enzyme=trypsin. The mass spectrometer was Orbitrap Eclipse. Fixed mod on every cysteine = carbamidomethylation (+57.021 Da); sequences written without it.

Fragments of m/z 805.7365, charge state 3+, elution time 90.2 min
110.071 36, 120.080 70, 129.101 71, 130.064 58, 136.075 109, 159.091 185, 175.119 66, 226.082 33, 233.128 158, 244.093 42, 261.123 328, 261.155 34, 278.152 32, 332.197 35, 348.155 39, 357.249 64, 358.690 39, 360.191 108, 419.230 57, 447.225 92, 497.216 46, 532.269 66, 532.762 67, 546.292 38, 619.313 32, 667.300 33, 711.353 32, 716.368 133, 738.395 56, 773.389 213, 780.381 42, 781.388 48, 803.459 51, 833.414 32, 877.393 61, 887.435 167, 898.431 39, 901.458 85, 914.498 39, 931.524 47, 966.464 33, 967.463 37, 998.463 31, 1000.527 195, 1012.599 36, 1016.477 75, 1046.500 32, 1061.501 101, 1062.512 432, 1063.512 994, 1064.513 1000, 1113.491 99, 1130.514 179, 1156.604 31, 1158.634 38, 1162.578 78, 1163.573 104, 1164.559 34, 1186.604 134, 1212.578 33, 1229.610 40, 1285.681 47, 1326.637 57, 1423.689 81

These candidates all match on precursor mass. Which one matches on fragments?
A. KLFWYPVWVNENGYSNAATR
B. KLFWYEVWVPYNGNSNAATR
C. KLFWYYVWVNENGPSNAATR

Answer: C (KLFWYYVWVNENGPSNAATR).

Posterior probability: 99%
Matched peaks:
y1 175.119
y6 619.313
y7 716.368
y7^2+ 358.690
y8 773.389
y9 887.435
y10 1016.477
y11 1130.514
b5 738.395
b6 901.458
b7 1000.527
b8 1186.604
b9 1285.681
y10-H2O 998.463
y11-NH3 1113.491
y12-NH3 1212.578
b18-H2O^2+ 1061.501
internal FWY 497.216
F immonium 120.080
Y immonium 136.075
W immonium 159.091